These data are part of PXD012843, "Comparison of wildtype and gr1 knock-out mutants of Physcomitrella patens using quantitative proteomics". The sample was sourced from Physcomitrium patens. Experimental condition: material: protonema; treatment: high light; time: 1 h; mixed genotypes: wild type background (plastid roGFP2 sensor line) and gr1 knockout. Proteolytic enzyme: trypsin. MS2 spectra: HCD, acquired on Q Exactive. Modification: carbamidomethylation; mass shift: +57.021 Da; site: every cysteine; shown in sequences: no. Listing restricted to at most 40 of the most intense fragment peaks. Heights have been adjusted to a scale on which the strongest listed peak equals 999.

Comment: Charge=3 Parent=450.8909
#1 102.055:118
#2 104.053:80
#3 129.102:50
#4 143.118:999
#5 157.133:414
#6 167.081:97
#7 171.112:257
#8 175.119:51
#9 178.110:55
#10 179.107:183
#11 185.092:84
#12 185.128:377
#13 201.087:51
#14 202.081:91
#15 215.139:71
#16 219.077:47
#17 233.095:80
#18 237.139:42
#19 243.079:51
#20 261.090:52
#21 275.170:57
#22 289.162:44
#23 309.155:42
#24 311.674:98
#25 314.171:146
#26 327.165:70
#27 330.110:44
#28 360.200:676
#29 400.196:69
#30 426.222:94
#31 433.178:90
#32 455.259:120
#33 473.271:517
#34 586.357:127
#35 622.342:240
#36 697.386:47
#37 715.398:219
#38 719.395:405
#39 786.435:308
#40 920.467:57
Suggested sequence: GLEMSNPPVHNR
Estimated confidence: 0.99
PTMs: none
Calculated monoisotopic mass: 1349.6510 Da
Precursor error: -0.1 ppm
Matched intensity: 51%
Bond coverage: 7 of 11
Protein: BAHD family acyltransferase, clade V (LOC112293457, A9RLD4)
Protein's organism: Physcomitrium patens
What each peak is:
- 102.055: imm. E
- 104.053: imm. M
- 143.118: a2
- 171.112: b2
- 175.119: y1
- 202.081: SN internal
- 233.095: EM-CO internal
- 243.079: EM-H2O internal
- 261.090: EM internal
- 289.162: y2
- 309.155: NPP internal
- 311.674: y5++
- 360.200: y6++
- 426.222: y3
- 622.342: y5
- 719.395: y6
- 920.467: y8